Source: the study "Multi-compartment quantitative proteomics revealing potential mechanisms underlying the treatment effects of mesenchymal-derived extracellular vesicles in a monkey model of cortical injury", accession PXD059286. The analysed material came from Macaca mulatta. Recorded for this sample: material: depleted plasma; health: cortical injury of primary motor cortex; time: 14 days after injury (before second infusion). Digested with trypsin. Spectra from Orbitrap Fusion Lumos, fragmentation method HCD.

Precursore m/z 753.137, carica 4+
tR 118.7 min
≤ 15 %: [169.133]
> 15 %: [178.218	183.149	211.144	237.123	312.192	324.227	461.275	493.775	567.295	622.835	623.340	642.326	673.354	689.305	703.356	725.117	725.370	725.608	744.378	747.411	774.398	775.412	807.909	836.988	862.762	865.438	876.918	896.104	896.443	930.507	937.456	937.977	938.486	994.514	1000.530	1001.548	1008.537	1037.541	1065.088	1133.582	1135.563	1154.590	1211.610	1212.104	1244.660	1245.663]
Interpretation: IPITYDN(+0.98)GFLFIHTDKPVYTPDQSVK
Chance of being right: 80%
Observed mass: 3008.519 Da
Marked peaks:
mz,ion
183.15,a_2+
211.14,b_2+
312.19,PIT internal
324.23,b_3+
461.28,y_4+
567.30,y_10++
622.84,y_11-NH3++
673.35,y_6+
703.36,b_6+
774.40,y_7+
807.91,y_14++
896.10,y_23+++
896.44,y_23+++ isotope
937.46,y_8+
937.98,y_16++
938.49,y_16++ isotope
994.51,y_17++
1133.58,y_10+
1135.56,b_10+
1211.61,y_21++
1212.10,y_21++ isotope
1244.66,y_11-NH3+